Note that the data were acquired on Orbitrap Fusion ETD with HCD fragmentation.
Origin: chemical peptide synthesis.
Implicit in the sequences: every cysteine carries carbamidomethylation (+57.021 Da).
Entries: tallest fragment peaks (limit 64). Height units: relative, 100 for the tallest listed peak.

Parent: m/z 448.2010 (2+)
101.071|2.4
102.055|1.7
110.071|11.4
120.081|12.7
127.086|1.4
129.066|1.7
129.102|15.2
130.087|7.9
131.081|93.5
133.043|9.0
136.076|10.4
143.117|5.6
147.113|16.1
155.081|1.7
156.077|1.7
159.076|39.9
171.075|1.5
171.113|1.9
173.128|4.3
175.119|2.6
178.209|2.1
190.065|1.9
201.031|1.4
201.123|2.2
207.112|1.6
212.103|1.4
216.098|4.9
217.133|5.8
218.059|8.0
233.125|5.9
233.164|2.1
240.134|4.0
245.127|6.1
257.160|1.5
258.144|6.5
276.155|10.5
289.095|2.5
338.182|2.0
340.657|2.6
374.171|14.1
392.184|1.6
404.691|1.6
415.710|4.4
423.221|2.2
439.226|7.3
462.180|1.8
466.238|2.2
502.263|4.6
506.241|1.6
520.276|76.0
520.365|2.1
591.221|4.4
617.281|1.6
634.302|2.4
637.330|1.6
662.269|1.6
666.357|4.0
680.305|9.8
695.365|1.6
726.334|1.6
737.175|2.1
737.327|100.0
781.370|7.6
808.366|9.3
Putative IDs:
1) SAGCPFEK: near certain, 99%
Elemental formula: C38H58N10O13S
Error: -3.5 ppm
Share of listed intensity explained: 80%
Cleavages seen: 7 of 7
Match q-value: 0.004
Observed mass: 894.387 Da
Order not shown by the fragments: none
Fragment annotation:
mz,ion
101.071,internal-AG-CO
102.055,imm(E)
120.081,imm(F)
129.066,internal-AG
129.102,y1-H2O
130.087,y1-NH3
131.081,a2
133.043,imm(C(cam))
147.113,y1
159.076,b2
190.065,internal-GC-CO
216.098,b3
217.133,internal-PF-CO
218.059,internal-GC
245.127,internal-PF
258.144,y2-H2O
276.155,y2
289.095,internal-AGC
340.657,y5++
374.171,internal-PFE
423.221,y3
462.180,internal-GCPF
502.263,y4-H2O
520.276,y4
680.305,y5
737.327,y6
808.366,y7